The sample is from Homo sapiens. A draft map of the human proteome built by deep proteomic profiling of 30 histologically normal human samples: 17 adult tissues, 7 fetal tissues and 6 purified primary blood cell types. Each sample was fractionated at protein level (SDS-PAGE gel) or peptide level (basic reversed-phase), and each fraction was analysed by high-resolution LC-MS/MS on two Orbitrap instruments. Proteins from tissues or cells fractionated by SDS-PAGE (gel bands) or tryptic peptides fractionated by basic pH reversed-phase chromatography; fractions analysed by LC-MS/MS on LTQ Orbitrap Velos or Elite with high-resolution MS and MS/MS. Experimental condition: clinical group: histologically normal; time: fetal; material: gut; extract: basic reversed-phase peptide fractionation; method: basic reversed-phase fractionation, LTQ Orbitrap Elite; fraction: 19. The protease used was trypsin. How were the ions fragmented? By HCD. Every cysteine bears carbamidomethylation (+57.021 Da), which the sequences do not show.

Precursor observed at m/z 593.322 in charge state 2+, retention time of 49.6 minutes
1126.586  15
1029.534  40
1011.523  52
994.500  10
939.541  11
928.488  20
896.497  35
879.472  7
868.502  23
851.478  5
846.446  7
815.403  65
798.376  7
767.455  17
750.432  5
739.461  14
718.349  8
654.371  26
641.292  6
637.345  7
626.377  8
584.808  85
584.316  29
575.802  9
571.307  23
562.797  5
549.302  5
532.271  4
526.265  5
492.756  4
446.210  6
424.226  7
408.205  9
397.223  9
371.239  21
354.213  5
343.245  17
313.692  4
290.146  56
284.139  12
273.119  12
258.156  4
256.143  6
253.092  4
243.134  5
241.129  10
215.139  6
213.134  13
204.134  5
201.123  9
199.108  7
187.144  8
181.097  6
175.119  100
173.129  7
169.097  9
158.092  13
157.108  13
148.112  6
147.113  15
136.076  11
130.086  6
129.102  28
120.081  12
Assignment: RTIPWLEDR - 70%; alternatively RTIPWLEN[+0.9840]R - 20%
More than one peptide fits the precursor and some of the fragments.
Observed mass: 1184.629 Da
Assignments (top candidate): 175.119 [y1] | 290.146 [y2] | 532.271 [y4] | 718.349 [y5] | 815.403 [y6] | 408.205 [y6(2+)] | 928.488 [y7] | 1029.534 [y8] | 258.156 [b2] | 371.239 [b3] | 654.371 [b5] | 767.455 [b6] | 896.497 [b7] | 1011.523 [b8] | 157.108 [y1-H2O] | 158.092 [y1-NH3] | 273.119 [y2-NH3] | 798.376 [y6-NH3] | 241.129 [b2-NH3] | 354.213 [b3-NH3] | 637.345 [b5-NH3] | 750.432 [b6-NH3] | 879.472 [b7-NH3] | 994.500 [b8-NH3] | 343.245 [a3] | 626.377 [a5] | 739.461 [a6] | 868.502 [a7] | 584.316 [prec-H2O(2+)] | 584.808 [prec-NH3(2+)] | 187.144 [internal TI-CO] | 215.139 [internal TI] | 243.134 [internal LE] | 256.143 [internal PW-CO] | 284.139 [internal PW] | 397.223 [internal IPW] | 526.265 [internal PWLE] | 641.292 [internal PWLED]